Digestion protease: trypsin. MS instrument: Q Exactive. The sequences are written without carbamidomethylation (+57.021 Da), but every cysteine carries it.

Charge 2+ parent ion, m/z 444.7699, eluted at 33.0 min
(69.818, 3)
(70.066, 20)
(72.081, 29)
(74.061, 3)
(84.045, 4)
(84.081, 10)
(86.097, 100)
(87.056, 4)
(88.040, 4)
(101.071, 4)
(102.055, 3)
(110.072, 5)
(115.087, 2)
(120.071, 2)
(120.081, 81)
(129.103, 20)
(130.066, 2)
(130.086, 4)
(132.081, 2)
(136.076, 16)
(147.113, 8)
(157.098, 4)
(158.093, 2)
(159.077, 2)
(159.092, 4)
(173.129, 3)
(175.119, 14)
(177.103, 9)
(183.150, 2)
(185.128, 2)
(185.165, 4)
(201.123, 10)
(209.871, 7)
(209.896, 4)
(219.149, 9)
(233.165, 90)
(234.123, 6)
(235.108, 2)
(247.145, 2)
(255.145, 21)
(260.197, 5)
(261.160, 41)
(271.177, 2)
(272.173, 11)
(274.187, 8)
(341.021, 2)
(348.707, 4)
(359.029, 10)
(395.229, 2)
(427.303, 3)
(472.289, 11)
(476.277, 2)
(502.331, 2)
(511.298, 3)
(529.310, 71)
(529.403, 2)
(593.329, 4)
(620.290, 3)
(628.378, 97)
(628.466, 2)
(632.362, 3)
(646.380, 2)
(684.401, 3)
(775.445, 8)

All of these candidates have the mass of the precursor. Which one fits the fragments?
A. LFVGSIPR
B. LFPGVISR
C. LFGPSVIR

Option A: LFVGSIPR. Count of matched b and y ions: 7 for A, 4 for B and 4 for C.

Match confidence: 0.99
Fragment ions:
- immonium L/I, 86.097
- y6, 628.378
- a2, 233.165
- immonium F, 120.081
- y5, 529.310
- b2, 261.160
- immonium V, 72.081
- y2-NH3, 255.145
- int VG-CO, 129.103
- immonium P, 70.066
- y1, 175.119
- y2, 272.173
- y4, 472.289
- int SI, 201.123
- int FV-CO, 219.149
- y7, 775.445
- int VG, 157.098
- int SI-CO, 173.129
- y5-H2O, 511.298
- y1-NH3, 158.093
- int FV, 247.145